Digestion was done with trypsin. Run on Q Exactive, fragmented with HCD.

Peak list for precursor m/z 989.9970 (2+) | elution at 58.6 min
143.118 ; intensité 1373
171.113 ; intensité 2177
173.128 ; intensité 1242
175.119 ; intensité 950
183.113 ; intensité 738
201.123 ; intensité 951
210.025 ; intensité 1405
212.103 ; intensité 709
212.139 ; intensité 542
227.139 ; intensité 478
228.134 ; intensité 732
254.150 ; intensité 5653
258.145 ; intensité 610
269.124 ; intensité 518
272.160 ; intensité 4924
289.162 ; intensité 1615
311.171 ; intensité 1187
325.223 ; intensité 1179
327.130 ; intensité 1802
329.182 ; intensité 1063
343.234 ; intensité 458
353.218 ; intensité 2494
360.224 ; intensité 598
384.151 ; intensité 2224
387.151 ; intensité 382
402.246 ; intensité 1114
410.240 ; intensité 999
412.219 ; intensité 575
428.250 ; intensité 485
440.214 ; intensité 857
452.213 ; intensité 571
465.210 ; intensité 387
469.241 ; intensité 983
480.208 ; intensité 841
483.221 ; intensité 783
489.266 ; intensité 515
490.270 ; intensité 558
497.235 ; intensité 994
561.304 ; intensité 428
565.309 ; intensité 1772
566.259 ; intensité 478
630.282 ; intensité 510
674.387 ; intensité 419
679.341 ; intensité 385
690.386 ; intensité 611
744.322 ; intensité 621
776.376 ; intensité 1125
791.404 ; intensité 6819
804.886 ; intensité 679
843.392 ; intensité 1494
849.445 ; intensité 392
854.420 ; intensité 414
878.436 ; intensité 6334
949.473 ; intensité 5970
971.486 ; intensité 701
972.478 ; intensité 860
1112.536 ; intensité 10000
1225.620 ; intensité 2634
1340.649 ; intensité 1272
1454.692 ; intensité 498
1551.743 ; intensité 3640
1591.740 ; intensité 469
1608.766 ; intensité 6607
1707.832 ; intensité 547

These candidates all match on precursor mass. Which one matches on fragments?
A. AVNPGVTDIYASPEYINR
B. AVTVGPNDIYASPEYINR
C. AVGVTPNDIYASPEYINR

AVTVGPNDIYASPEYINR, listed as B. Series b and y, matched ions: 11 for A, 20 for B and 16 for C.

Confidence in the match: near certain
Annotated peaks:
1112.54 → y9
791.40 → y6
1608.77 → y14
878.44 → y7
949.47 → y8
254.15 → b3-H2O
272.16 → b3
1551.74 → y13
1225.62 → y10
353.22 → b4-H2O
384.15 → GPND internal
171.11 → b2
327.13 → PND internal
565.31 → y4
289.16 → y2
143.12 → a2
1340.65 → y11
173.13 → VT-CO internal
776.38 → y13^2
402.25 → y3
410.24 → b5-H2O
201.12 → VT internal
175.12 → y1
440.21 → PNDI internal
183.11 → VT-H2O internal
228.13 → IN internal
212.10 → PN internal
804.89 → y14^2
258.15 → TVG internal
1707.83 → y15
269.12 → GPN internal
1454.69 → y12
428.25 → b5
1591.74 → y14-NH3
854.42 → y15^2
849.45 → b9-H2O